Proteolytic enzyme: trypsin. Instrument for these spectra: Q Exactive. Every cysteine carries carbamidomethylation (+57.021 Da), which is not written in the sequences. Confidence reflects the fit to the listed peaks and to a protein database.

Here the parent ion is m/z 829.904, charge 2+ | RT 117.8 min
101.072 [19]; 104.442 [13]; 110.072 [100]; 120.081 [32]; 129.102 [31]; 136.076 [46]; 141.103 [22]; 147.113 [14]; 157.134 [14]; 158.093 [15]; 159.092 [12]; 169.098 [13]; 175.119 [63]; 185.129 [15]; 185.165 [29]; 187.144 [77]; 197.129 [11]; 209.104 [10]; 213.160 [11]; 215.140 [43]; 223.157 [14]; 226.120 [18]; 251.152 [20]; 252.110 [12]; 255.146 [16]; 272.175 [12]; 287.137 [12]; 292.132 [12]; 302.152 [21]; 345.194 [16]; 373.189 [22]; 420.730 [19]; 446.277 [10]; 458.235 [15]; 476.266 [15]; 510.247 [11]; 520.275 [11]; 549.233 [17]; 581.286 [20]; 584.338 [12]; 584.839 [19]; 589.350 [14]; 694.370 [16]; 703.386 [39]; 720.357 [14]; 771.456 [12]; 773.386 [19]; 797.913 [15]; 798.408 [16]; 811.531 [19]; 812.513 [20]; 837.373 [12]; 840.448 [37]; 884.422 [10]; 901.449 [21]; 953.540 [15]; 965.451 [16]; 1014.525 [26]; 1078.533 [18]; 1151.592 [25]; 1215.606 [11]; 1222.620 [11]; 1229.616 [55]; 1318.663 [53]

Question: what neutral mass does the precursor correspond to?
M = (m/z − 1.00728) × 2 = 1657.793 Da.

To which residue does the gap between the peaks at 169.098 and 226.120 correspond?
Spacing 57.022 -> glycine (G), residue mass 57.021.

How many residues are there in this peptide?
It has 15 residues.

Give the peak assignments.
{"y1": 175.119, "y7": 837.373, "y8": 965.451, "y9": 1078.533, "b2": 169.098, "b3": 226.120, "b4": 373.189, "b6": 581.286, "b7": 694.370, "y1-NH3": 158.093, "y4-CH4SO": 458.235, "y7-CH4SO": 773.386, "y9-CH4SO": 1014.525, "y10-CH4SO": 1151.592, "y11-CH4SO": 1222.620, "a2": 141.103, "a4": 345.194, "internal PGF": 302.152, "internal PGFAH": 510.247, "immonium Q": 101.072, "immonium H": 110.072, "immonium F": 120.081}

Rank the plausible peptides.
APGFAHLQSLDEM(ox)AR (very high, 98%)

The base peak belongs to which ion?
m/z 110.072: immonium H, the immonium ion of histidine.